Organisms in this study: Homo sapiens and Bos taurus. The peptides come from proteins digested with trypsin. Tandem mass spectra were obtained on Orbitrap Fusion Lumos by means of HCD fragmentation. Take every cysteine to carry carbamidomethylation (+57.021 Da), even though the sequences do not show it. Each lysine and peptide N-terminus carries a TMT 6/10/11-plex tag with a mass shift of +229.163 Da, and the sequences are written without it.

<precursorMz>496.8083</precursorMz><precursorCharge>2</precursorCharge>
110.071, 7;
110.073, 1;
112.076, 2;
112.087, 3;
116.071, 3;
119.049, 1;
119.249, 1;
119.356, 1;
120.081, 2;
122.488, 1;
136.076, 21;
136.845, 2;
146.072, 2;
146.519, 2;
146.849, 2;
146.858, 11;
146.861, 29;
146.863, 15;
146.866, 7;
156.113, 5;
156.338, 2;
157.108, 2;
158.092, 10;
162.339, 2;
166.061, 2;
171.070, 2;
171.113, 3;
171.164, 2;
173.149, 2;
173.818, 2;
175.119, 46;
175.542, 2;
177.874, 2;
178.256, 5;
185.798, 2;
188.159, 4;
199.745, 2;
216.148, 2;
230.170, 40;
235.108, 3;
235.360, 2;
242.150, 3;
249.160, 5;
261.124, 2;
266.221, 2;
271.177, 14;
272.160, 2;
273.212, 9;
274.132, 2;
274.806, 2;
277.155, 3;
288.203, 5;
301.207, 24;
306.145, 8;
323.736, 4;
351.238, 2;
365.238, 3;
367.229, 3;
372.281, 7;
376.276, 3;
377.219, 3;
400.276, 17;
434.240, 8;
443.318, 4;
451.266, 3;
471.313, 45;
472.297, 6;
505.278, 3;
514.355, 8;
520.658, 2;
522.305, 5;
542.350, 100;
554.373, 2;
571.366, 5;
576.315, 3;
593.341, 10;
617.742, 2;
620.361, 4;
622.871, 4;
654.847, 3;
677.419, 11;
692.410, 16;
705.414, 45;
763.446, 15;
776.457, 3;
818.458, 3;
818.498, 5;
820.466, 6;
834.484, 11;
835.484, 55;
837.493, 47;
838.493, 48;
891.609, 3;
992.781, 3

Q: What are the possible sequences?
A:
1. AVAAYLR: 99%

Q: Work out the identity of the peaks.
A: R-NH3 immonium 112.09 | Y immonium 136.08 | y1-H2O 157.11 | y1-NH3 158.09 | internal VA 171.11 | y1 175.12 | cleaved tag 230.17 | internal AY 235.11 | internal VAA 242.15 | internal YL-CO 249.16 | y2-NH3 271.18 | a1 273.21 | internal YL 277.16 | y2 288.20 | b1 301.21 | internal AAY 306.15 | a2 372.28 | b2 400.28 | y3-NH3 434.24 | a3 443.32 | y3 451.27 | b3 471.31 | y4-NH3 505.28 | a4 514.36 | y4 522.31 | b4 542.35 | y5-NH3 576.32 | y5 593.34 | a5 677.42 | y6 692.41 | b5 705.41 | b6 818.50

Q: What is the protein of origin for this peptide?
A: UDP-N-acetylglucosamine--peptide N-acetylglucosaminyltransferase 110 kDa subunit (OGT, O15294, Homo sapiens), residues 244 to 250 (not unique: other genes encoding it, 1).

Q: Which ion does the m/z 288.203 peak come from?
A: m/z 288.203 is labelled y2, which refers to the last 2 residues (LR), charge 1+.

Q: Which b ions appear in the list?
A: b1, b2, b3, b4, b5 and b6.